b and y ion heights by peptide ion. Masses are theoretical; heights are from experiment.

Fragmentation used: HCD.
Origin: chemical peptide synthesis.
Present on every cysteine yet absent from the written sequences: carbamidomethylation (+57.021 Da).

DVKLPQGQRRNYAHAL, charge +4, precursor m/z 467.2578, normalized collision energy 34
(132.102 22) = y1
(203.139 15) = y2
(215.103 6) = b2
(340.198 3) = y3
(343.198 2) = b3
(369.711 1) = b7^2+
(456.282 6) = b4
(470.916 32) = y12^3+
(508.611 24) = y13^3+
(509.611 7) = b13^3+
(551.310 22) = y14^3+
(553.334 1) = b5
(555.297 15) = b14^3+
(574.298 2) = y5
(578.976 3) = b15^3+
(593.315 8) = y10^2+
(657.345 8) = y11^2+
(705.871 100) = y12^2+
(728.394 1) = b12^2+
(762.413 14) = y13^2+
(763.913 4) = b13^2+

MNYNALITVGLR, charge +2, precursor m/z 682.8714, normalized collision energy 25
(175.119 7) = y1
(246.091 75) = b2
(288.203 4) = y2
(345.224 38) = y3
(409.154 27) = b3
(444.293 18) = y4
(523.197 14) = b4
(545.341 95) = y5
(560.330 11) = y10^2+
(594.234 31) = b5
(617.351 7) = y11^2+
(658.425 100) = y6
(707.318 20) = b6
(771.509 91) = y7
(820.402 12) = b7
(842.546 53) = y8
(921.450 3) = b8
(956.589 67) = y9
(1020.518 3) = b9
(1077.540 1) = b10
(1119.652 60) = y10
(1190.624 1) = b11
(1233.695 8) = y11

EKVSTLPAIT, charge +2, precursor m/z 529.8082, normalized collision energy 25
(120.066 29) = y1
(233.150 18) = y2
(258.145 2) = b2
(304.187 1) = y3
(357.213 3) = b3
(378.219 10) = b7^2+
(401.239 38) = y4
(413.737 21) = b8^2+
(444.245 2) = b4
(470.279 9) = b9^2+
(514.324 4) = y5
(545.293 2) = b5
(658.377 26) = b6
(755.430 2) = b7
(801.472 2) = y8
(826.467 100) = b8
(929.567 1) = y9
(939.551 31) = b9

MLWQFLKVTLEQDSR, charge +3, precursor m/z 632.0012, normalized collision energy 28
(175.119 2) = y1
(245.132 24) = b2
(253.122 1) = y4^2+
(262.151 26) = y2
(317.643 1) = y5^2+
(374.185 2) = y6^2+
(377.178 5) = y3
(424.709 2) = y7^2+
(431.211 6) = b3
(474.262 2) = b7^2+
(505.237 17) = y4
(523.796 1) = b8^2+
(538.291 11) = y9^2+
(559.270 4) = b4
(574.320 3) = b9^2+
(594.833 11) = y10^2+
(630.862 1) = b10^2+
(634.279 31) = y5
(668.367 36) = y11^2+
(706.338 4) = b5
(732.396 35) = y12^2+
(747.363 23) = y6
(816.926 8) = b13^2+
(819.422 7) = b6
(825.436 100) = y13^2+
(848.411 27) = y7
(881.978 22) = y14^2+
(947.479 17) = y8
(1046.586 4) = b8
(1075.574 6) = y9
(1147.633 3) = b9
(1188.658 3) = y10
(1260.717 1) = b10
(1335.727 3) = y11
(1389.760 2) = b11

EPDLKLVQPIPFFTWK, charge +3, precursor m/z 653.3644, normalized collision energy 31
(147.113 1) = y1
(227.103 1) = b2
(333.192 4) = y2
(342.130 1) = b3
(398.234 1) = b7^2+
(413.218 13) = y6^2+
(434.240 6) = y3
(510.790 1) = b9^2+
(518.287 1) = y8^2+
(581.308 7) = y4
(582.316 2) = y9^2+
(583.309 1) = b5
(728.377 5) = y5
(795.461 2) = b7
(825.429 100) = y6
(923.520 2) = b8
(938.513 2) = y7
(1035.566 16) = y8
(1133.656 1) = b10

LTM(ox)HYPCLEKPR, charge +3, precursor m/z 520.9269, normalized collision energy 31
(175.119 21) = y1
(200.637 4) = y3^2+
(215.139 21) = b2
(265.158 2) = y4^2+
(272.172 31) = y2
(321.700 6) = y5^2+
(331.652 3) = b5^2+
(362.174 3) = b3
(380.178 4) = b6^2+
(400.267 37) = y3
(401.716 8) = y6^2+
(450.242 69) = y7^2+
(460.194 7) = b7^2+
(499.233 10) = b4
(529.309 67) = y4
(531.774 59) = y8^2+
(600.303 67) = y9^2+
(642.393 30) = y5
(662.297 17) = b5
(673.821 48) = y10^2+
(724.345 46) = y11^2+
(802.424 20) = y6
(899.477 100) = y7
(919.380 8) = b7
(1032.464 2) = b8
(1062.540 20) = y8
(1161.507 2) = b9
(1199.599 4) = y9